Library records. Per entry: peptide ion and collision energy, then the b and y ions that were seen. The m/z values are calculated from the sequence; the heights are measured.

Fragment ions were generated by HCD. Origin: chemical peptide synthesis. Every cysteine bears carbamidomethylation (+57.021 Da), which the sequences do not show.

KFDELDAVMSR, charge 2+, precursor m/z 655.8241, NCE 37
175.119(21.3) [y1]
262.151(7.4) [y2]
276.171(8.7) [b2]
391.198(7.6) [b3]
393.191(12.8) [y3]
492.260(13.3) [y4]
520.240(2.5) [b4]
563.297(100.0) [y5]
633.324(2.2) [b5]
678.324(42.1) [y6]
748.351(2.5) [b6]
791.408(39.2) [y7]
819.388(1.7) [b7]
918.457(2.1) [b8]
920.451(48.4) [y8]
1035.478(83.4) [y9]
1049.497(0.6) [b9]
1182.546(72.3) [y10]

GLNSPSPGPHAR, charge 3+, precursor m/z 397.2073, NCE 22
171.113(31.3) [b2]
175.119(4.0) [y1]
285.156(10.2) [b3]
317.675(41.9) [y6^2]
361.191(14.4) [y7^2]
372.188(5.1) [b4]
409.717(100.0) [y8^2]
453.233(43.0) [y9^2]
510.254(58.5) [y10^2]
634.342(32.7) [y6]
721.374(8.3) [y7]
818.427(17.1) [y8]

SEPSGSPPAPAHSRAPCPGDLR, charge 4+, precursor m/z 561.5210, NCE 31
175.119(4.4) [y1]
217.082(23.3) [b2]
279.156(1.2) [y5^2]
288.203(68.0) [y2]
314.135(0.6) [b3]
422.544(7.7) [y11^3]
446.223(1.0) [y12^3]
478.574(33.1) [y13^3]
502.253(2.3) [y14^3]
521.267(2.0) [y9^2]
534.604(8.2) [y15^3]
545.220(1.2) [b6]
557.304(5.1) [y5]
564.783(8.8) [y10^2]
566.955(100.0) [y16^3]
595.965(4.1) [y17^3]
614.972(4.8) [y18^3]
633.312(19.0) [y11^2]
643.983(15.5) [y19^3]
668.831(10.4) [y12^2]
676.334(19.8) [y20^3]
679.826(1.2) [b14^2]
715.345(1.2) [b15^2]
717.357(41.4) [y13^2]
752.875(9.0) [y14^2]
801.402(33.3) [y15^2]
814.388(1.1) [y7]
849.928(30.7) [y16^2]
893.444(1.6) [y17^2]
921.955(7.7) [y18^2]
965.471(7.9) [y19^2]

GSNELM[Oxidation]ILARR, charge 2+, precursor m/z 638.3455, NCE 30
145.061(2.6) [b2]
175.119(100.0) [y1]
259.104(7.3) [b3]
331.220(4.2) [y2]
388.146(35.9) [b4]
402.257(6.2) [y3]
444.776(34.5) [y7^2]
501.230(20.3) [b5]
515.341(14.6) [y4]
566.319(6.5) [y9^2]
628.425(22.2) [y5]
775.461(14.0) [y6]
1101.572(29.2) [b10]